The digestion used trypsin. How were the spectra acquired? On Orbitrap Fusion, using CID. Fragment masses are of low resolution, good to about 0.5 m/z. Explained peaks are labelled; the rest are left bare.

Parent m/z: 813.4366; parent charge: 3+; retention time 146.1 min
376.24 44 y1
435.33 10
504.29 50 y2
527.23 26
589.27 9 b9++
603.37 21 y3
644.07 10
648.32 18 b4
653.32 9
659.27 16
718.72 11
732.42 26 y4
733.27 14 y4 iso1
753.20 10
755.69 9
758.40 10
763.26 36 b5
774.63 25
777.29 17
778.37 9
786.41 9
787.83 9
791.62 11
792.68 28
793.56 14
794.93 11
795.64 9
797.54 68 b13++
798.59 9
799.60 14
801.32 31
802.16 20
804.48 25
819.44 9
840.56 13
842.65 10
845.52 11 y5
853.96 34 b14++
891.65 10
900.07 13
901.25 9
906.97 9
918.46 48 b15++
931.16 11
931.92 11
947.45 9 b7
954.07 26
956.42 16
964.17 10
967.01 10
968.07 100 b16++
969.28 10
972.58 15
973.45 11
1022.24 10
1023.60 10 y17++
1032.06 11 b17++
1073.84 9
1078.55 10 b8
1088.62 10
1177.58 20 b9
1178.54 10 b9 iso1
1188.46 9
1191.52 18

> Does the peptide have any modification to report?
Yes, the peptide carries a TMT 6/10/11-plex tag on the N-terminus and a TMT 6/10/11-plex tag on K18.

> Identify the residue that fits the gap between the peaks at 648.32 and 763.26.
Here the gap is 114.94, a match for aspartate (D) with its residue mass of 115.03.

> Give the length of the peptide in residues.
Peptide length = 18 residues.

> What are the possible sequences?
(+229.16)-YAAIDPSMVSAEELEVQK(+229.16)
Assignment confidence: 99%

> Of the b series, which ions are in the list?
b4, b5, b7, b8, b9, b13, b14, b15, b16 and b17.